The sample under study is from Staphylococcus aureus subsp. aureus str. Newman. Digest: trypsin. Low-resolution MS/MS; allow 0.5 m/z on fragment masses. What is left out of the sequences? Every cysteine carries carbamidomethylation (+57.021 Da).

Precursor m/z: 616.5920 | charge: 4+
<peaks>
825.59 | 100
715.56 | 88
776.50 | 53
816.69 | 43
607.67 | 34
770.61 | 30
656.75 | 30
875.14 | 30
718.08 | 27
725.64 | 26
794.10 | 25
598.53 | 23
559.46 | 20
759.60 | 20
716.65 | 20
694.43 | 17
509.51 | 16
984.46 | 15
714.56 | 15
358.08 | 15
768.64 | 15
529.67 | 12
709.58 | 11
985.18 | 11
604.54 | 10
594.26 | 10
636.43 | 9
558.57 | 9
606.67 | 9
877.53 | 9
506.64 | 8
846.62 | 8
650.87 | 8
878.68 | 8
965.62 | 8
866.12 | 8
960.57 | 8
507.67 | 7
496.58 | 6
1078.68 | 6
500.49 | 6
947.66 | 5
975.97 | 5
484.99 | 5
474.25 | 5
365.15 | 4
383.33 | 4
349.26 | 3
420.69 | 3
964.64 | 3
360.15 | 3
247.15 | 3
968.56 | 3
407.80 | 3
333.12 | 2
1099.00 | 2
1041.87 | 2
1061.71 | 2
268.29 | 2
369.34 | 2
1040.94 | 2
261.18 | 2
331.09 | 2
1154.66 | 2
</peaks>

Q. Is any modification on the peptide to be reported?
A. Yes. To report: a heavy SILAC label on K1, a heavy SILAC label on K19 and a heavy SILAC label on K22.

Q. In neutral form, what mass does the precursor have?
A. 2462.339 Da. Working: subtract the proton mass 1.00728 from the m/z, then multiply by 4.

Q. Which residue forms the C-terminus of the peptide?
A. Residue: lysine (K).

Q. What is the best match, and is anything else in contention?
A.
  K[Label:13C(6)15N(2)]MDLPNGIHSLGYTNVPVK[Label:13C(6)15N(2)]LDK[Label:13C(6)15N(2)] [99%]

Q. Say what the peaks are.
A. 715.56 y6+, 407.80 y7++, 725.64 y13++, 794.10 y14++, 529.67 y14+++, 984.46 y18++, 656.75 y18+++, 776.50 y21+++, 268.29 b2+, 877.53 b8+, 607.67 b11++, 636.43 b12++, 718.08 b13++, 768.64 b14++, 825.59 b15++, 875.14 b16++, 770.61 b21+++, 759.60 b14-H2O++, 816.69 b15-H2O++, 866.12 b16-H2O++, 694.43 b19+++ or y19+++, 716.65 y6+ isotope